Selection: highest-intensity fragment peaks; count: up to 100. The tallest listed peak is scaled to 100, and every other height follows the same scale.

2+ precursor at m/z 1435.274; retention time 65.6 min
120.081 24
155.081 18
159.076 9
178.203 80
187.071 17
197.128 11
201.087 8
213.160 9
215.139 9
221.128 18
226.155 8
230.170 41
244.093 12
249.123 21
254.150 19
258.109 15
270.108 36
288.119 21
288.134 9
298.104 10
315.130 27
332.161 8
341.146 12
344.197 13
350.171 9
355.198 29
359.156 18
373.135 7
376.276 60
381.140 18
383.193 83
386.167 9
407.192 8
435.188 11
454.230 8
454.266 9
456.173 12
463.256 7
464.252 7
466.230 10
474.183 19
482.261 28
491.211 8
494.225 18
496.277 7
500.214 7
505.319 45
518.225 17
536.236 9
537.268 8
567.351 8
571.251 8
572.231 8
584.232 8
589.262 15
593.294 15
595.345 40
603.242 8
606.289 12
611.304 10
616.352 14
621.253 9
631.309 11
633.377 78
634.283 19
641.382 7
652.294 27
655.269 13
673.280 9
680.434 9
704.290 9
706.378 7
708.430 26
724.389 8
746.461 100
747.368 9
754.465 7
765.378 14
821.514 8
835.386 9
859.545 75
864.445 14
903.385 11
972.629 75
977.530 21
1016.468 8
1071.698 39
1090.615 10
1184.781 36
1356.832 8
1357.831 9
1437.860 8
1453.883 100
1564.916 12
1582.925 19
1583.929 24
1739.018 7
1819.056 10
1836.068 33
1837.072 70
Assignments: 120.08 = immonium F; 197.13 = b2-18; 215.14 = b2; 230.17 = cleaved tag; 254.15 = internal PGV; 258.11 = internal GEA; 270.11 = internal PGD; 288.12 = internal TGE; 315.13 = internal ADQ; 332.16 = internal TFT-18; 344.20 = b3-18; 350.17 = internal TFT; 359.16 = internal TGEA; 373.14 = internal GEAD; 376.28 = y1; 383.19 = internal PGVE; 386.17 = internal ADQA; 407.19 = internal TFTG; 435.19 = internal FTGE; 463.26 = b4; 482.26 = internal PGDIV; 505.32 = y2; 537.27 = internal PGVEPG; 595.35 = internal PGDIVL; 616.35 = y3-17; 631.31 = b6-18; 633.38 = y3; 746.46 = y4; 835.39 = b8; 859.55 = y5; 972.63 = y6; 1016.47 = b10-18; 1071.70 = y7; 1184.78 = y8; 1356.83 = y10; 1357.83 = y10 iso1; 1453.88 = y11; 1564.92 = y12-18; 1582.93 = y12; 1583.93 = y12 iso1; 1739.02 = y14; 1819.06 = y15-17; 1836.07 = y15; 1837.07 = y15 iso1
Best match: ITFTGEADQAPGVEPGDIVLLLQEK(+229.16)
Match confidence: firm, 99%
Not ruled out: none found
Bonds covered: 16 of 24
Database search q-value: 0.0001
Protein: DnaJ homolog subfamily A member 2 (Dnaja2, Q9QYJ0)
Residues: 231-255
Protein's organism: Mus musculus
Measured neutral mass: 2868.533 Da

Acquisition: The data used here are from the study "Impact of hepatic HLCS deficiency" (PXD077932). organism=Mus musculus. Sample details: run type: fraction series; material: liver; genotype: Hlcs floxed; time: 24 h fasted; tmt mix: eGFP-injected control and iCre-injected Hlcs liver knockout; fraction: 1. Protease used: trypsin. Which instrument and fragmentation? Orbitrap Fusion Lumos and HCD.